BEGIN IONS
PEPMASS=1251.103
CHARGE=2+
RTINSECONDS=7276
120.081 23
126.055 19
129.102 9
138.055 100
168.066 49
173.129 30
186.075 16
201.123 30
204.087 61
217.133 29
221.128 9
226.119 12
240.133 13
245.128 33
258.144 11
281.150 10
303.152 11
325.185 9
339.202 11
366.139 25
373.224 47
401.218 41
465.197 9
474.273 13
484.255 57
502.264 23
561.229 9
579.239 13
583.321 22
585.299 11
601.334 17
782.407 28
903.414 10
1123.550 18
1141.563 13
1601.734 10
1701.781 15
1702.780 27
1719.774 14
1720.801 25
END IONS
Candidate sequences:
#1 FTDTNPQVYHQSSLTPFGVTVY (toss-up)
Measured neutral mass: 2500.191 Da
Fragment assignments: 782.41 [y7], 1702.78 [b15-NH3], 120.08 [immonium F], 1701.78 [b15-H2O], 1719.77 [b15], 579.24 [b5], 903.41 [b8], 281.15 [y2], 1601.73 [b14-NH3], 465.20 [b4], 561.23 [b5-H2O], 221.13 [a2]

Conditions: Organism(s): Mus musculus. Experimental condition: genotype: wild type; material: kidney; extract: integral membrane fraction (carbonate-extracted); time: adult. The proteins had been digested by trypsin.